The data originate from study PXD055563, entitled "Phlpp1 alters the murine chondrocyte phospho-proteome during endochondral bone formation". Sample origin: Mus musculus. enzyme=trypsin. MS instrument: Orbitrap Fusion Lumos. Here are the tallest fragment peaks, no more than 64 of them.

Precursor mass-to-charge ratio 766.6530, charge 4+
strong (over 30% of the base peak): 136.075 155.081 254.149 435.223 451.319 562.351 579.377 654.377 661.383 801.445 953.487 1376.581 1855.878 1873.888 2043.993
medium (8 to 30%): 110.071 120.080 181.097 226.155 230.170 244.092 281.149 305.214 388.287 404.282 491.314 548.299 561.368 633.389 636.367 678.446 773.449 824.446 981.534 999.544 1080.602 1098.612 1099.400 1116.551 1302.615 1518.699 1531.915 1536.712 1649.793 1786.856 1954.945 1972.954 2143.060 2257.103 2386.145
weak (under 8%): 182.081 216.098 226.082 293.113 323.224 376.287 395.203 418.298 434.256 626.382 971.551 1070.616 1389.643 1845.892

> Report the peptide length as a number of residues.
21 residues long.

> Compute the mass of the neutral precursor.
A neutral mass of 3062.583 Da follows from (m/z − 1.00728) × 4.

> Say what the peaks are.
451.319 -> y1 +K(+304.21), 579.377 -> y2 +Q, 678.446 -> y3 +V, 434.256 -> b1 +(+304.21)-E, 548.299 -> b2 +N, 661.383 -> b3 +L, 824.446 -> b4 +Y, 953.487 -> b5 +E, 1116.551 -> b6 +Y, 1302.615 -> b8 +GE, 1389.643 -> b9 +S, 1536.712 -> b10 +F, 1649.793 -> b11 +I, 1786.856 -> b12 +H, 1873.888 -> b13 +S, 1972.954 -> b14 +V, 2043.993 -> b15 +A, 2143.060 -> b16 +V, 2257.103 -> b17 +N, 2386.145 -> b18 +E, 561.368 -> y2-18, 562.351 -> y2-17, 1518.699 -> b10-18, 1855.878 -> b13-18, 1954.945 -> b14-18, 633.389 -> a3, 1845.892 -> a13, 216.098 -> int NE-28, 226.082 -> int NE-18, 244.092 -> int NE, 293.113 -> int YE, 395.203 -> int HSVA, 110.071 -> immonium H, 120.080 -> immonium F, 136.075 -> immonium Y, 305.214 -> intact tag

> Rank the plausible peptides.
{"(+304.21)-ENLYEYGESFIHSVAVNEVQK(+304.21)": "almost certain, 99%"}

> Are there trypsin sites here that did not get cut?
Count: 0.

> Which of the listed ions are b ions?
b1, b2, b3, b4, b5, b6, b8, b9, b10, b11, b12, b13, b14, b15, b16, b17 and b18.

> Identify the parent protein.
Paternally-expressed gene 3 protein (Peg3, Q3URU2), residues 350 to 370.